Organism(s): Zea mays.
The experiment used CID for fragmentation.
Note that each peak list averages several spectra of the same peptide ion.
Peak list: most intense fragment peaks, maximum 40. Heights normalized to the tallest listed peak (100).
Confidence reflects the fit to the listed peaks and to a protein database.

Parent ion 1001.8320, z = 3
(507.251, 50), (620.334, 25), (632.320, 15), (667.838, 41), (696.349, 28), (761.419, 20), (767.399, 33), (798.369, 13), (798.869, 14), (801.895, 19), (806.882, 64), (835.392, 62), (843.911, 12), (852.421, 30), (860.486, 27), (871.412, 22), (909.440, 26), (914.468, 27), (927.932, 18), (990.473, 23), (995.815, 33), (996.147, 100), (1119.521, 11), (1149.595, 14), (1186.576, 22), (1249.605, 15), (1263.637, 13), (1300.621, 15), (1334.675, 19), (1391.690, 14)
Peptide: LVHTGPGVVSMANAGPNTNGSQFFIC(cam)TVK
Estimated probability: 0.90
Alternative assignments: none close
Modified residues: carbamidomethylation on C26
Calculated mass: 3002.4742 Da
Bonds covered: 13 of 28
Order not shown by the fragments: L1-V8, S10-A12, P16-N17, G20-Q22, C26-K29
Interpreted peaks: 507.251 = y4, 620.334 = y5, 632.320 = b13^2+, 667.838 = b14^2+, 696.349 = b15^2+, 761.419 = b8, 767.399 = y6, 798.369 = y14-NH3^2+, 798.869 = y14-NH3^2+ M+1, 801.895 = b17^2+, 806.882 = y14^2+, 835.392 = y15^2+, 843.911 = b18-NH3^2+, 852.421 = b18^2+, 860.486 = b9, 909.440 = b19^2+, 914.468 = y7, 927.932 = y17^2+, 995.815 = p-H2O^3+, 996.147 = p-NH3^3+, 1149.595 = b12, 1186.576 = y10, 1263.637 = b13, 1300.621 = y11, 1334.675 = b14, 1391.690 = b15